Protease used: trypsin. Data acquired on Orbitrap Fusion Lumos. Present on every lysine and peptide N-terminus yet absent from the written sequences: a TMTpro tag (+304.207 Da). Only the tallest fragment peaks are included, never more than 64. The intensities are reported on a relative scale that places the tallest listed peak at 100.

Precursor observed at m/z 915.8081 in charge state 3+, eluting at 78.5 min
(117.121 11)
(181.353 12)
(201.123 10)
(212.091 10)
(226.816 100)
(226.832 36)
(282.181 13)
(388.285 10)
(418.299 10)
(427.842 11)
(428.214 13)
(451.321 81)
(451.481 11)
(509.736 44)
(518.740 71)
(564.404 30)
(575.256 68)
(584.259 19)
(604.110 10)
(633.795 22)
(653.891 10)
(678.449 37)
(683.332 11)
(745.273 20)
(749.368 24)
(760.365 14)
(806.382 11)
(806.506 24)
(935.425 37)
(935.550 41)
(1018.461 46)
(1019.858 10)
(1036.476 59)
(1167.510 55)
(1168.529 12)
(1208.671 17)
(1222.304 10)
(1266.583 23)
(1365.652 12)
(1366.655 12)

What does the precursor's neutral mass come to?
From (m/z − 1.00728) × 3 we get 2744.402 Da.

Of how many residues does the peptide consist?
20 residues long.

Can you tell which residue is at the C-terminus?
That is lysine (K).

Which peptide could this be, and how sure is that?
VDDDGETMVVTASSVEQNLK - 99%

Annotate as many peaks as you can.
451.321 y1, 1036.476 b7, 1167.510 b8, 1018.461 b7-H2O, 935.550 y5, 678.449 y3, 935.425 b6, 564.404 y2, 806.506 y4, 749.368 b4, 1266.583 b9, 1208.671 y8, 1366.655 b10 13C, 1365.652 b10, 806.382 b5, 201.123 int VT

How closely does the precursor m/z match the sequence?
Since the calculated m/z is 915.8085, the error works out to -0.4 ppm.

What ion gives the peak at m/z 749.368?
m/z 749.368 represents b4, namely the first 4 residues (VDDD), charge 1+.

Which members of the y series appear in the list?
y1, y2, y3, y4, y5 and y8.